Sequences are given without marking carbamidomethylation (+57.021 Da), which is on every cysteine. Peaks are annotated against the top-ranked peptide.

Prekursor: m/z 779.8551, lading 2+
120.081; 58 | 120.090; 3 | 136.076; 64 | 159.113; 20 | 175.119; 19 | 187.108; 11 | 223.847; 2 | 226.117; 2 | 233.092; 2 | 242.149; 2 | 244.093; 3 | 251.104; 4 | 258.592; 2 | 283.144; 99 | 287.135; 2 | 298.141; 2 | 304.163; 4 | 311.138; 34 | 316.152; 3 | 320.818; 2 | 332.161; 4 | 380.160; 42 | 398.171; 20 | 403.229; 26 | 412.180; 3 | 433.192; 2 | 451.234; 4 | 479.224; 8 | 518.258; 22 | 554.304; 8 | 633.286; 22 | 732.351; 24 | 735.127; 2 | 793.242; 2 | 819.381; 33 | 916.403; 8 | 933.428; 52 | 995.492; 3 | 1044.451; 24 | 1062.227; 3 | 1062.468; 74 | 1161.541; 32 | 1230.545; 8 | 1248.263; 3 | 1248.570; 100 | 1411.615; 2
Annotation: immonium F (120.081) | immonium Y (136.076) | internal SV-CO (159.113) | y(1)+ (175.119) | internal SV (187.108) | internal YS-H2O (233.092) | internal EN (244.093) | internal YS (251.104) | a(2)+ (283.144) | y(2)-NH3+ (287.135) | internal SVE-H2O (298.141) | y(2)+ (304.163) | b(2)+ (311.138) | internal SVE (316.152) | b(3)-H2O+ (380.160) | b(3)+ (398.171) | y(3)+ (403.229) | b(4)-H2O+ (479.224) | y(4)+ (518.258) | y(5)+ (633.286) | y(6)+ (732.351) | y(7)+ (819.381) | y(8)-NH3+ (916.403) | y(8)+ (933.428) | y(9)-H2O+ (1044.451) | y(9)+ (1062.468) | y(10)+ (1161.541) | y(11)-H2O+ (1230.545) | y(11)+ (1248.570) | y(12)+ (1411.615)
Call: FYSVENSVDDVER
Confidence in the match: near certain
Intensity explained: 95%
Cleavages seen: 12 of 12
Observed mass: 1557.696 Da
Order not fixed by the main ion series: none

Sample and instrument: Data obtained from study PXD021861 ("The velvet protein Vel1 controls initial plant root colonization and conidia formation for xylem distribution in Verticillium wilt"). Source organism: Verticillium dahliae JR2. Recorded for this sample: strain: JR2; material: mycelium; medium: potato dextrose medium; time: 72 h growth; extract: GFP-Trap affinity pull-down. Digest: trypsin. Instrument | Q Exactive HF. The peak lists were processed by MaxQuant, which moves fragments of known charge to their 1+ m/z.